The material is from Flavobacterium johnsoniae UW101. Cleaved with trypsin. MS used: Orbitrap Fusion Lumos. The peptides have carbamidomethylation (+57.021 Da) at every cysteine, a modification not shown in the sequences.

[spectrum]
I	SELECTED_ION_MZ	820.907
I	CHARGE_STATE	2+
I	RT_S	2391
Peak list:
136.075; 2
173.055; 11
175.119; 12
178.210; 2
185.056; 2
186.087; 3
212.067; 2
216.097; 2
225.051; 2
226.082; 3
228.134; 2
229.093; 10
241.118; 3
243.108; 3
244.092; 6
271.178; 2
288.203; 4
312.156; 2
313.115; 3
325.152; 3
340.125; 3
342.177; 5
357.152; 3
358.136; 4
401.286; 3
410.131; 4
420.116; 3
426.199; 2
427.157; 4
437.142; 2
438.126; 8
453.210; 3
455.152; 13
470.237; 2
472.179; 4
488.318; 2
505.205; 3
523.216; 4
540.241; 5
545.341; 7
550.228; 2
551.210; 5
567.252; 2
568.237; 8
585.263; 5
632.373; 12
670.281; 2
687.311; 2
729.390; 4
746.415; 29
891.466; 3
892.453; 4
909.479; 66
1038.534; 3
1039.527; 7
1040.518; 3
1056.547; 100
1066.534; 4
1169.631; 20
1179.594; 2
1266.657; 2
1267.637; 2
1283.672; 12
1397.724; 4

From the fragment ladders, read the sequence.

Precursor m/z 820.907, charge 2+, neutral mass 1639.799 Da.

With water plus a proton (19.018) as the starting point, the y ladder from the C-terminus reads:
y1 175.119: +156.101 = R
y2 288.203: +113.084 = L/I
y3 401.286: +113.083 = L/I
y4 488.318: +87.032 = S
y5 545.341: +57.023 = G
y6 632.373: +87.032 = S
y7 746.415: +114.042 = N
y8 909.479: +163.064 = Y
y9 1056.547: +147.068 = F
y10 1169.631: +113.084 = L/I
y11 1283.672: +114.041 = N
y12 1397.724: +114.052 = N
How far from the last y ion to MH+? 243.08 = a gap that could be D + Q, or E + N, or G + W

Reading the b ions from the N-terminus, with a proton (1.007) as the start:
b2 173.055: +172.048 = a gap that could be D + G
b3 244.092: +71.037 = A
b4 358.136: +114.044 = N
b5 472.179: +114.043 = N
b6 585.263: +113.084 = L/I

Sequence with mass gaps: [gap 172.048]ANNLFYNSGSLLR. L stands for leucine or isoleucine, which have the same mass.

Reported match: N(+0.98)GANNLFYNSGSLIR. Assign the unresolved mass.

N(+0.98)G weighs 172.048, for the gap of 172.048.
Its calculated mass is 1639.795 Da, and the precursor gives 1639.799.

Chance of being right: 0.98
Fragment matches: [(175.119, "y1"), (288.203, "y2"), (401.286, "y3"), (488.318, "y4"), (545.341, "y5"), (632.373, "y6"), (746.415, "y7"), (909.479, "y8"), (1056.547, "y9"), (1169.631, "y10"), (1283.672, "y11"), (1397.724, "y12"), (173.055, "b2"), (244.092, "b3"), (358.136, "b4"), (472.179, "b5"), (585.263, "b6"), (271.178, "y2-NH3"), (729.390, "y7-NH3"), (891.466, "y8-H2O"), (892.453, "y8-NH3"), (1038.534, "y9-H2O"), (1039.527, "y9-NH3"), (1266.657, "y11-NH3"), (226.082, "b3-H2O"), (340.125, "b4-H2O"), (455.152, "b5-NH3"), (567.252, "b6-H2O"), (568.237, "b6-NH3"), (216.097, "a3"), (186.087, "internal-AN"), (228.134, "internal-NL"), (229.093, "internal-NN"), (243.108, "internal-GAN"), (342.177, "internal-NNL"), (357.152, "internal-GANN"), (136.075, "immonium Y")]